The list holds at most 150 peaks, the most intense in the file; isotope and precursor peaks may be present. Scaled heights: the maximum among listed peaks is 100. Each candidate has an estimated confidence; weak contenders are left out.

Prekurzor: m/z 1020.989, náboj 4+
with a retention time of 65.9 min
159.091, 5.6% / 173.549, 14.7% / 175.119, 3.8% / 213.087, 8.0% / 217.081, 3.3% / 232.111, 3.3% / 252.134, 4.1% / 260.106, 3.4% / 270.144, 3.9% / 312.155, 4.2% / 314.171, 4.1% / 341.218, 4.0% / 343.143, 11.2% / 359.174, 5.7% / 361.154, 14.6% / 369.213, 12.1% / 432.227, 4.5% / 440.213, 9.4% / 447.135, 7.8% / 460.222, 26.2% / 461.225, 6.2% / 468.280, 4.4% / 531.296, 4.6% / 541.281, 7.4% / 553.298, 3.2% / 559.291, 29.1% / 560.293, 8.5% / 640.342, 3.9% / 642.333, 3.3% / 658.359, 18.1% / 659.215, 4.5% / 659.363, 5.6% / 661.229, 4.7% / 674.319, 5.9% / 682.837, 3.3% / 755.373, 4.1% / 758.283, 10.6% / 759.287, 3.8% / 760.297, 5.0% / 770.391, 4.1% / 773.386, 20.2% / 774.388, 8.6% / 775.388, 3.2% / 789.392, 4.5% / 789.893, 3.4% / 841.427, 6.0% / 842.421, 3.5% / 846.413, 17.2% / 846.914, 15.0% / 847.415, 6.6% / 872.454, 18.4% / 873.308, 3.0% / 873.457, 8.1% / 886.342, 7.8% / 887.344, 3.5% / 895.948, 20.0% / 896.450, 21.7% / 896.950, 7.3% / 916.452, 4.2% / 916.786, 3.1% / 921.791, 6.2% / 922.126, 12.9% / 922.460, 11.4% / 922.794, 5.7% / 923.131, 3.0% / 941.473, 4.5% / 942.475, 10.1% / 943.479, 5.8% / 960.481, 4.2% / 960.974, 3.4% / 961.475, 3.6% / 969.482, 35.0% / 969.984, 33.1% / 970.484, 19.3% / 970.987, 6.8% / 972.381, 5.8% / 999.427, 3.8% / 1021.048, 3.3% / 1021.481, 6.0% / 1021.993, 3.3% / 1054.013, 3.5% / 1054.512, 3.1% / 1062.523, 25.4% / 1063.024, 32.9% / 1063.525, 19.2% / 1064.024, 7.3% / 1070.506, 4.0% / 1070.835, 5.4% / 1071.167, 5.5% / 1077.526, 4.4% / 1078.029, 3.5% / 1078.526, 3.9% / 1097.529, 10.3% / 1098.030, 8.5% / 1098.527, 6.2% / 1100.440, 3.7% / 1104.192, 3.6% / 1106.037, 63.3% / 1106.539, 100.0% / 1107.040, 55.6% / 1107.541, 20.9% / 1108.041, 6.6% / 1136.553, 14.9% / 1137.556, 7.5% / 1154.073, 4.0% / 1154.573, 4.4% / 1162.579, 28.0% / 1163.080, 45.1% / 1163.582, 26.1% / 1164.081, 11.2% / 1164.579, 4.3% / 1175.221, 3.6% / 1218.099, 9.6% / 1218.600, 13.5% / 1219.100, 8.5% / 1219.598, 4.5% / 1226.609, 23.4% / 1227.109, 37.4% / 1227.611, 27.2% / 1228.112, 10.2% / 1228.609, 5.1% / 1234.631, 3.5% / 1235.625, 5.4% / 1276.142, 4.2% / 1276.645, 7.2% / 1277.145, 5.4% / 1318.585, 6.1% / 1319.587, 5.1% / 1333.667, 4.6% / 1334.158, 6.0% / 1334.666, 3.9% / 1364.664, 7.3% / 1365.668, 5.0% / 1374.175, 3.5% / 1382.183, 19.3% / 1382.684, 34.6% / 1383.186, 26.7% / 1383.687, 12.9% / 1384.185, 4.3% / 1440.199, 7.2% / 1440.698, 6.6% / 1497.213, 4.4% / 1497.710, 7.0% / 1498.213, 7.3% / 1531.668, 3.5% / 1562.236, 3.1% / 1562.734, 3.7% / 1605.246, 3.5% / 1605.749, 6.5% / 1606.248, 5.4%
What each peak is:
1106.539  y18^2 isotope
1106.037  y18^2
1107.040  y18^2 2nd isotope
1163.080  y19^2 isotope
1227.109  y20^2 isotope
969.482  y16^2
1382.684  y23^2 isotope
969.984  y16^2 isotope
1063.024  y17^2 isotope
559.291  b5
1162.579  y19^2
1227.611  y20^2 2nd isotope
1383.186  y23^2 2nd isotope
460.222  b4
1163.582  y19^2 2nd isotope
1062.523  y17^2
1226.609  y20^2
896.450  y15^2 isotope
1107.541  y18^2 3rd isotope
773.386  b7
895.948  y15^2
1382.183  y23^2
970.484  y16^2 2nd isotope
1063.525  y17^2 2nd isotope
872.454  b8
658.359  b6
846.413  y14^2
846.914  y14^2 isotope
1136.553  y9
361.154  b3
1218.600  y20-NH3^2 isotope
1383.687  y23^2 3rd isotope
922.126  y23^3 isotope
922.460  y23^3 2nd isotope
343.143  b3-H2O
1164.081  y19^2 3rd isotope
1097.529  y18-NH3^2
1228.112  y20^2 3rd isotope
942.475  y8
1218.099  y20-NH3^2
440.213  internal-PDVQ
774.388  b7 isotope
1098.030  y18-NH3^2 isotope
1219.100  y20-NH3^2 2nd isotope
560.293  b5 isotope
873.457  b8 isotope
213.087  internal-DP
447.135  internal-SEDD
1137.556  y9 isotope
541.281  y4
1064.024  y17^2 3rd isotope
1498.213  y25^2 2nd isotope
1364.664  y11
896.950  y15^2 2nd isotope
1276.645  y21^2 isotope
1497.710  y25^2 isotope
970.987  y16^2 3rd isotope
847.415  y14^2 2nd isotope
1605.749  y27^2 isotope
461.225  b4 isotope
1098.527  y18-NH3^2 2nd isotope
921.791  y23^3
1318.585  b12
841.427  y7
1334.158  y22^2 isotope
674.319  y11-NH3^2
943.479  y8 isotope
359.174  internal-C(+57.02)VV
922.794  y23^3 3rd isotope
159.091  W immonium
659.363  b6 isotope
1071.167  y27^3 2nd isotope
1070.835  y27^3 isotope
1235.625  y10
1606.248  y27^2 2nd isotope
1277.145  y21^2 2nd isotope
1319.587  b12 isotope
1365.668  y11 isotope
1333.667  y22^2
531.296  a5
941.473  b9-H2O
432.227  a4
789.392  y13^2
1219.598  y20-NH3^2 3rd isotope
1154.573  y19-NH3^2 isotope
1497.213  y25^2
960.481  y16-H2O^2
1276.142  y21^2
312.155  internal-PDV
770.391  y6
755.373  b7-H2O
314.171  internal-VVD
1154.073  y19-NH3^2
341.218  internal-VQI
1070.506  y27^3
1334.666  y22^2 2nd isotope
175.119  y1
1054.013  y17-NH3^2
1605.246  y27^2
260.106  internal-C(+57.02)V
789.893  y13^2 isotope
217.081  internal-SE
682.837  y11^2
642.333  y5
232.111  internal-C(+57.02)V-CO
553.298  internal-PDVQI
775.388  b7 2nd isotope
1054.512  y17-NH3^2 isotope
Call: VTC(+57.02)VVVDVSEDDPDVQISWFVNNVEVH(+57.02)TAQTQTHR (90%)
Chemical formula: C175H270N50O61S
Explained intensity: 87%
Bonds covered: 27 of 34
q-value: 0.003
Neutral mass: 4079.927 Da

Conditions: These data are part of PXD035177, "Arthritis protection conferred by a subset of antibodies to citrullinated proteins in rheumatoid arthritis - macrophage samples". Derived from Mus musculus. Digestion: trypsin. Instrument = Orbitrap Fusion Lumos; fragmentation = HCD.